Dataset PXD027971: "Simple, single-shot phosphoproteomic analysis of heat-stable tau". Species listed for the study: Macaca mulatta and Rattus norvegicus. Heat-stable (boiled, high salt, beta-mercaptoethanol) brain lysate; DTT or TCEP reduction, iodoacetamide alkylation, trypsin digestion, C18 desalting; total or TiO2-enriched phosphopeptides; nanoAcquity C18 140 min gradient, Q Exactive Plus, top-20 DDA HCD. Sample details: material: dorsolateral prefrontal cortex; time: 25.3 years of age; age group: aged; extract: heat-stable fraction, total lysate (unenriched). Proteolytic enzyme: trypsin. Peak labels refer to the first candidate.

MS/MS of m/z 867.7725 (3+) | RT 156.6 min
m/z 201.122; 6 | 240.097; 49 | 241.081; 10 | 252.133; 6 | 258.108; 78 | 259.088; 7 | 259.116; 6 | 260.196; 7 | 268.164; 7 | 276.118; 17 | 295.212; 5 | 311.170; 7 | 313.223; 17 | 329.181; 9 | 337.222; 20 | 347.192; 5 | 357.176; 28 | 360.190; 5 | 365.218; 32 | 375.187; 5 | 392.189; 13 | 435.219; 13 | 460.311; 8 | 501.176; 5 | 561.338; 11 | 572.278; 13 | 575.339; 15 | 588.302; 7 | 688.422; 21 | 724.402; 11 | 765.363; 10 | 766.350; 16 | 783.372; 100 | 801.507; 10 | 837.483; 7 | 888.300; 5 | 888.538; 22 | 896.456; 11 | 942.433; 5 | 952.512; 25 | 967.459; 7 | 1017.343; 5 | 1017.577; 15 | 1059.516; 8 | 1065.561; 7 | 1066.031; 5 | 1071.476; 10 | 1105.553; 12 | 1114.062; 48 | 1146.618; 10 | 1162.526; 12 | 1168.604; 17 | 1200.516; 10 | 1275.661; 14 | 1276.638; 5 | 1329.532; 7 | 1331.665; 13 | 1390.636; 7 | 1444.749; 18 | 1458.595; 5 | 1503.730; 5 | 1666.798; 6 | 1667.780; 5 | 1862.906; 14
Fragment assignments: 435.219 (y_4), 572.278 (y_5), 783.372 (y_7), 392.189 (y_7++), 896.456 (y_8), 1059.516 (y_9), 1162.526 (y_10), 1390.636 (y_12), 1503.730 (y_13), 1666.798 (y_14), 1862.906 (y_16), 1114.062 (y_20++), 276.118 (b_3), 375.187 (b_4), 765.363 (y_7-H2O), 766.350 (y_7-NH3), 1105.553 (y_20-NH3++), 258.108 (b_3-H2O), 357.176 (b_4-H2O), 347.192 (a_4), 201.122 (TV internal), 252.133 (PPG internal), 268.164 (PGL internal), 360.190 (PVY internal), 365.218 (PPGL internal), 561.338 (PPGLPV internal), 588.302 (PVYLD internal)
Top hit: SSTVPPGLPVYLDLCYIPNHSNSK - very high
Elemental formula: C117H181N29O36S; Calculated monoisotopic mass: 2600.2945 Da; Error: +0.5 ppm; Matched intensity: 54%; Cleavages seen: 12 of 23